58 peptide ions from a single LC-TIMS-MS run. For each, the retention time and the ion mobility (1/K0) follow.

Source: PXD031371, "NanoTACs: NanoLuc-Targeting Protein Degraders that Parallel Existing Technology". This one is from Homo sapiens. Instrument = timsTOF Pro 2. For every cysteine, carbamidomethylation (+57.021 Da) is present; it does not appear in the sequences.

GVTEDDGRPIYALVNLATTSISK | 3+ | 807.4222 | 104.6 min | 0.918
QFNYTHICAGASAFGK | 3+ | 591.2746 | 68.9 min | 0.832
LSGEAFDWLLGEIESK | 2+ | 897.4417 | 112.2 min | 1.074
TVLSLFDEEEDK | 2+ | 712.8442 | 87.7 min | 0.961
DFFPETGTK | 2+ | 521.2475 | 61.8 min | 0.817
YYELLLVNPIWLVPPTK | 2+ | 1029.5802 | 115.0 min | 1.161
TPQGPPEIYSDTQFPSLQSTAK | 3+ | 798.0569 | 88.8 min | 0.967
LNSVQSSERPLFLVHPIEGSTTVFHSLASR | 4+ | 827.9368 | 94.0 min | 1.049
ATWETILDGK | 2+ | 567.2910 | 84.1 min | 0.853
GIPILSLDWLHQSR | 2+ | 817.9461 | 103.3 min | 1.072
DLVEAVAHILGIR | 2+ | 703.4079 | 116.3 min | 0.999
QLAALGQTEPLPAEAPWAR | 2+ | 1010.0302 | 93.7 min | 1.129
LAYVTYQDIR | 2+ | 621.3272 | 68.9 min | 0.924
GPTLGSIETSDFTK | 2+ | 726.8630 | 74.8 min | 0.973
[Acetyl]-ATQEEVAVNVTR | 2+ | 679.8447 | 76.6 min | 0.955
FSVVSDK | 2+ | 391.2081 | 39.8 min | 0.704
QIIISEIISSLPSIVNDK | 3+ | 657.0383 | 114.3 min | 0.955
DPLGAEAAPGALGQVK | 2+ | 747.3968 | 71.6 min | 0.979
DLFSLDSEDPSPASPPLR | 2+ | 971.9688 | 95.9 min | 1.111
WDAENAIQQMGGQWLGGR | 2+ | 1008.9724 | 104.2 min | 1.129
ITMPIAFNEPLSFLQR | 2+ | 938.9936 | 110.2 min | 1.125
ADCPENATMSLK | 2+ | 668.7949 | 48.4 min | 0.942
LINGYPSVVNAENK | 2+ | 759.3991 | 63.9 min | 0.993
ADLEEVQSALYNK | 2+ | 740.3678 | 75.3 min | 0.963
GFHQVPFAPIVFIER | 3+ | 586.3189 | 99.2 min | 0.810
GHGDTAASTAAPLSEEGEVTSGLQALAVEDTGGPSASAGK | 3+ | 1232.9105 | 95.5 min | 1.117
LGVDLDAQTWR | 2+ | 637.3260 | 80.9 min | 0.924
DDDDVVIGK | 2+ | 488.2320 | 45.3 min | 0.793
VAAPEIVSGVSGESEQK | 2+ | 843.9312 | 62.9 min | 1.014
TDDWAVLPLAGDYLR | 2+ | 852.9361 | 107.1 min | 1.048
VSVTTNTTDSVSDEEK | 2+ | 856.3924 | 45.8 min | 1.057
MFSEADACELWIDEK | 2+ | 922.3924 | 93.9 min | 1.076
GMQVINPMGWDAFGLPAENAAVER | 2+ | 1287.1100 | 108.5 min | 1.312
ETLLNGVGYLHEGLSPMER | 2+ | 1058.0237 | 91.5 min | 1.218
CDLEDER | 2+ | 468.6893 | 33.5 min | 0.795
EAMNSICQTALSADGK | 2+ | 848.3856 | 64.9 min | 1.046
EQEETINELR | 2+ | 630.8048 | 48.0 min | 0.907
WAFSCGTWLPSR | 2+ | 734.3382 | 94.1 min | 0.949
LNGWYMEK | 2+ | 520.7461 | 59.3 min | 0.855
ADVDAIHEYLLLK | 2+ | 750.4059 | 88.6 min | 1.040
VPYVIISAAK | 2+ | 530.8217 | 67.6 min | 0.842
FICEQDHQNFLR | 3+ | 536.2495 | 58.0 min | 0.800
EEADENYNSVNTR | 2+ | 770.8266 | 38.5 min | 0.960
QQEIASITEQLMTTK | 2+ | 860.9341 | 91.3 min | 1.077
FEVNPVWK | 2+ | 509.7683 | 72.9 min | 0.815
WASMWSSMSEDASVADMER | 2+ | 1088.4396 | 97.0 min | 1.163
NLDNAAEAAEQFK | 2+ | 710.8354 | 66.7 min | 0.951
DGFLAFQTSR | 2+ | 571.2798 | 79.1 min | 0.844
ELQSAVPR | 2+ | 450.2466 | 38.7 min | 0.759
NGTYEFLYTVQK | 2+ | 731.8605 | 78.8 min | 0.970
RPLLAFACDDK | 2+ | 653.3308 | 59.7 min | 0.938
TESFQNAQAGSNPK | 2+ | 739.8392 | 35.5 min | 0.965
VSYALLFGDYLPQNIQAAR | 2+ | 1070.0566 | 107.0 min | 1.202
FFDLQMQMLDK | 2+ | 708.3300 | 97.5 min | 0.970
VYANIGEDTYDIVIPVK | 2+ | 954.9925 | 96.3 min | 1.131
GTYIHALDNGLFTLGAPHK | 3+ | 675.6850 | 88.3 min | 0.927
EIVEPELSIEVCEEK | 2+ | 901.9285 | 86.1 min | 1.072
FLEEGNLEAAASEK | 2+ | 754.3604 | 68.8 min | 0.968